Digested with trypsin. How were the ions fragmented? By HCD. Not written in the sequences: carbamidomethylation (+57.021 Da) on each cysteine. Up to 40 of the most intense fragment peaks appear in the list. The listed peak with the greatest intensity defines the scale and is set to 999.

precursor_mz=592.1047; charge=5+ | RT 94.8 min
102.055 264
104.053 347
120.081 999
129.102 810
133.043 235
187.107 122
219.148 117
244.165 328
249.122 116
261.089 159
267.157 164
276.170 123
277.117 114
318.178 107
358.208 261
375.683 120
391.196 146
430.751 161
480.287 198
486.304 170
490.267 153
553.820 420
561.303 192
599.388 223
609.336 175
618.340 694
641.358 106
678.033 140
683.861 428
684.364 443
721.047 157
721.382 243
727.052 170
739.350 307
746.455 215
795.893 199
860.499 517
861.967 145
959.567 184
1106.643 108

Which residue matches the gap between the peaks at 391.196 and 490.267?
The step is 99.071; valine (V) has residue mass 99.068 and matches it.

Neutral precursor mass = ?
Subtract 1.00728 from the m/z and multiply the result by 5: 2955.487 Da.

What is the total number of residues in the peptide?
25 residues.

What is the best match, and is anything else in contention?
FKDVAGCEEAKLEIMEFVNFLKNPK (0.99)

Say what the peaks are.
102.055: imm. E
104.053: imm. M
120.081: imm. F
129.102: y1-H2O
133.043: imm. C(cam)
244.165: y2
249.122: int EF-CO
261.089: int ME
276.170: b2
277.117: int EF
358.208: y3
391.196: b3
430.751: y7²⁺
480.287: y8²⁺
486.304: y4
490.267: b4
553.820: y9²⁺
561.303: b5
599.388: y5
609.336: y10-H2O²⁺
618.340: y10²⁺
683.861: y11²⁺
684.364: y11²⁺ 13C
727.052: y18³⁺
739.350: b13²⁺
746.455: y6
795.893: b14²⁺
860.499: y7
959.567: y8
1106.643: y9

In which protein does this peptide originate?
Mitochondrial inner membrane m-AAA protease component AFG3L2 (AFG3L2, Q9Y4W6), residues 307 to 331.

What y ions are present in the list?
y2, y3, y4, y5, y6, y7, y8, y9, y10, y11 and y18.

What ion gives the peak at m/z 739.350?
mz=739.350; ion=b13²⁺; description=the first 13 residues (FKDVAGCEEAKLE), charge 2+

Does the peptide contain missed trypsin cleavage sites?
3 left uncut: after K2, K11 and K22.